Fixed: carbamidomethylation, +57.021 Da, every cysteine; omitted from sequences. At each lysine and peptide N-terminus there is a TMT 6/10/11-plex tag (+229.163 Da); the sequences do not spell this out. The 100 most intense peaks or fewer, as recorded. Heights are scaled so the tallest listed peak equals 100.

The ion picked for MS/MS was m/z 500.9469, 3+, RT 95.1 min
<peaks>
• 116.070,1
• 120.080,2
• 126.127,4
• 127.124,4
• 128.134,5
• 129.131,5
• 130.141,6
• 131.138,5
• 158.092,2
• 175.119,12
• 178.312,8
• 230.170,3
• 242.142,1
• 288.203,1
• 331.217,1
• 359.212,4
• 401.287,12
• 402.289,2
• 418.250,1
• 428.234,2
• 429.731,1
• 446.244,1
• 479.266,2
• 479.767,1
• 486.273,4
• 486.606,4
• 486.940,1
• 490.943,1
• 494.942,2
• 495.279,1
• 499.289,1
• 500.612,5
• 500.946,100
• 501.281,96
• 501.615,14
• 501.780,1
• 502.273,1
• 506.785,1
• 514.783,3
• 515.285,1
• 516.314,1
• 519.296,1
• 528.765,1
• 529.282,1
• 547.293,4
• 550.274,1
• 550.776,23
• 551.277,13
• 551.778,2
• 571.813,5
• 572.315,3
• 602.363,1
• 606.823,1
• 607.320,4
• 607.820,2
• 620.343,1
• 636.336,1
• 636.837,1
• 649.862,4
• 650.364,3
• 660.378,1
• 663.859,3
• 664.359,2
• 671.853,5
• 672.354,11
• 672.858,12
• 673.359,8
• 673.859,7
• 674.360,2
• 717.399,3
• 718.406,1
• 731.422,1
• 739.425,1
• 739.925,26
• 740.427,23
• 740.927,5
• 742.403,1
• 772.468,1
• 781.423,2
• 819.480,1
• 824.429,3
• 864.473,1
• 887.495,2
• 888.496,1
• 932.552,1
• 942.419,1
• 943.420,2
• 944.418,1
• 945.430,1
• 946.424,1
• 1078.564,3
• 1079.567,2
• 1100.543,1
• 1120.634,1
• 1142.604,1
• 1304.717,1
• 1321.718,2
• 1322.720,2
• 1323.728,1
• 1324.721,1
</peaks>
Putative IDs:
#1 ESTLGFVDLLR and a sodium ion in place of a proton (+21.982 Da), position not fixed by the fragments, 0.90
Peak assignments: {"175.119": "y1", "288.203": "y2", "401.287": "y3", "571.813": "y10++", "359.212": "b1", "446.244": "b2", "547.293": "b3", "660.378": "b4", "717.399": "b5", "864.473": "b6", "1100.543": "b8", "158.092": "y1-NH3", "620.343": "y5-NH3", "824.429": "y7-NH3", "428.234": "b2-H2O", "529.282": "b3-H2O", "331.217": "a1", "418.250": "a2", "519.296": "a3", "494.942": "parent-H2O+++", "500.946": "parent+++", "120.080": "F immonium", "230.170": "whole tag", "126.127": "reporter ion", "127.124": "reporter ion", "128.134": "reporter ion", "129.131": "reporter ion", "130.141": "reporter ion", "131.138": "reporter ion", "402.289": "y3 isotope", "495.279": "parent-H2O+++ isotope", "501.281": "parent+++ isotope", "501.615": "parent+++ 2nd isotope", "572.315": "y10++ isotope", "718.406": "b5 isotope"}

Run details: Source organism: Arabidopsis thaliana. Conditions of this sample: strain: Col-4; material: seedlings; genotype: wild type; medium: half-strength Murashige and Skoog, 1% sucrose, agar; fraction: 5. The digest was prepared with trypsin. Which instrument and fragmentation? Orbitrap Fusion Lumos and HCD.